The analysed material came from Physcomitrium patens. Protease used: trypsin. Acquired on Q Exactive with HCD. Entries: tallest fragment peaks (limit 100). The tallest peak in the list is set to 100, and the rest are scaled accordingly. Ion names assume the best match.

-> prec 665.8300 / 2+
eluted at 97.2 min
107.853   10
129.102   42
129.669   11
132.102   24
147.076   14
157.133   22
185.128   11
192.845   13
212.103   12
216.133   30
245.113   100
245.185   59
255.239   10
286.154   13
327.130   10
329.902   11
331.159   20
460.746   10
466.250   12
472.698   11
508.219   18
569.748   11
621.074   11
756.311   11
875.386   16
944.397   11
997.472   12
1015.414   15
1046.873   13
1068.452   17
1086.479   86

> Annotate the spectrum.
132.102 = y1, 245.185 = y2, 216.133 = b2, 331.159 = b3, 944.397 = b9, 472.698 = b9²⁺, 1015.414 = b10, 508.219 = b10²⁺, 1086.479 = b11, 1068.452 = b11-H2O, 157.133 = int. AL-CO, 185.128 = int. AL, 212.103 = int. PN, 327.130 = int. DPN

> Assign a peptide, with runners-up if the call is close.
SKDPNDGTEAALL (prob. 99%)